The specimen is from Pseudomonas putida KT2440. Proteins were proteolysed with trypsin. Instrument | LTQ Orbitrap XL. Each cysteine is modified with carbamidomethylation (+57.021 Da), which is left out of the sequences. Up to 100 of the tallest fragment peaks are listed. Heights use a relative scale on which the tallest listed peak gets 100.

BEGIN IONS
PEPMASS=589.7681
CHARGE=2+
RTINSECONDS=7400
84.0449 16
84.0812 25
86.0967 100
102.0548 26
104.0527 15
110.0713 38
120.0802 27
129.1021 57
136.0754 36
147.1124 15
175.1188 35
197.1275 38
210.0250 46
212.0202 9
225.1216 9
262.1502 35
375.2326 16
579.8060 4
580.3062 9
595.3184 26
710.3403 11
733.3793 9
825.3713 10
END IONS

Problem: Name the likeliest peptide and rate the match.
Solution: {"(-17.03)-QLEDDGYISR": "99%"}

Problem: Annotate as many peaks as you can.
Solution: y1+ at 175.1188, y2+ at 262.1502, y3+ at 375.2326, y5+ at 595.3184, y6+ at 710.3403, y7+ at 825.3713, b2+ at 225.1216, a1+ at 84.0449, a2+ at 197.1275, immonium L/I at 86.0967, immonium E at 102.0548, immonium Y at 136.0754